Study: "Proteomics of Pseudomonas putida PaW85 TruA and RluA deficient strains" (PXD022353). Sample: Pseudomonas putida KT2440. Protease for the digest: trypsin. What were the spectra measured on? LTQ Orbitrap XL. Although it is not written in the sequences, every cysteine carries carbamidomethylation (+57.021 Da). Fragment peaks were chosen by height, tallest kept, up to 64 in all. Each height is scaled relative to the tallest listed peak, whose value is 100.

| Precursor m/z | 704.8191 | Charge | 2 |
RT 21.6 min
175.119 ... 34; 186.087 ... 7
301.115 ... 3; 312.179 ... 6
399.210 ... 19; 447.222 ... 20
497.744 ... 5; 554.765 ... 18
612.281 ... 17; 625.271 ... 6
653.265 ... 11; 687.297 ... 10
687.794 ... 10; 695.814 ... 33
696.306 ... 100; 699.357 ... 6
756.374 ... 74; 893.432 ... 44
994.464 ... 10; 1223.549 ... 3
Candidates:
* GQDNTHGNSVSHR | 99%
Chemical formula: C54H85N23O22; Mass error: -0.2 ppm; Share of listed intensity explained: 93%; Bond coverage: 9 of 12; Source protein: Large ribosomal subunit protein uL3 (rplC, Q88QN5); Residues: 129-141; Protein's organism: Pseudomonas putida; Neutral mass: 1407.624 Da
Ions assigned:
| m/z | ion |
|---|---|
| 175.119 | y1 |
| 186.087 | b2 |
| 301.115 | b3 |
| 312.179 | y2 |
| 399.210 | y3 |
| 447.222 | y8++ |
| 497.744 | y9++ |
| 554.765 | y10++ |
| 612.281 | y11++ |
| 625.271 | a6 |
| 653.265 | b6 |
| 695.814 | precursor-H2O++ |
| 696.306 | precursor-NH3++ |
| 699.357 | y6 |
| 756.374 | y7 |
| 893.432 | y8 |
| 1223.549 | y11 |